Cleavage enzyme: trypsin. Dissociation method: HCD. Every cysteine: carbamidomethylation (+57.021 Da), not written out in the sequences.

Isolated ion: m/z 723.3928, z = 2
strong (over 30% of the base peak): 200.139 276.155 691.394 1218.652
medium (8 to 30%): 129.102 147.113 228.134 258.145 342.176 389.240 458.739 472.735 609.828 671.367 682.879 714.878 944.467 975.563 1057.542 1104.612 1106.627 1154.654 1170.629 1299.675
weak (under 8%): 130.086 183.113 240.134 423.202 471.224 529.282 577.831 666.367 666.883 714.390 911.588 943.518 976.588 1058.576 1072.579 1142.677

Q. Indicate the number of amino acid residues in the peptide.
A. The peptide is 12 residues long.

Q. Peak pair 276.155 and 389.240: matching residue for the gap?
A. They sit 113.085 apart, and that matches leucine or isoleucine (L/I) (residue mass 113.084).

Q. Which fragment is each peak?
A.
147.113  y1
276.155  y2
389.240  y3
975.563  y8
1104.612  y9
1218.652  y10
609.828  y10^2
666.367  y11^2
228.134  b2
342.176  b3
471.224  b4
423.202  b7^2
944.467  b8
472.735  b8^2
1057.542  b9
529.282  b9^2
1170.629  b10
1299.675  b11
129.102  y1-H2O
130.086  y1-NH3
258.145  y2-H2O
1154.654  y10-CH4SO
577.831  y10-CH4SO^2
1106.627  b10-CH4SO
200.139  a2
691.394  precursor-CH4SO^2
714.390  precursor-H2O^2
714.878  precursor-NH3^2

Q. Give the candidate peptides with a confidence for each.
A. NINEAM[Oxidation]RVLIEK 99%

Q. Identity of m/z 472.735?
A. What appears at m/z 472.735 is b8^2, namely the first 8 residues (NINEAMRV), charge 2+.

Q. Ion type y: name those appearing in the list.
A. y1, y2, y3, y8, y9, y10 and y11.

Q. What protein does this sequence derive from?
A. Ras-related protein Rab-7L1 (RAB29, O14966), residues 161 to 172.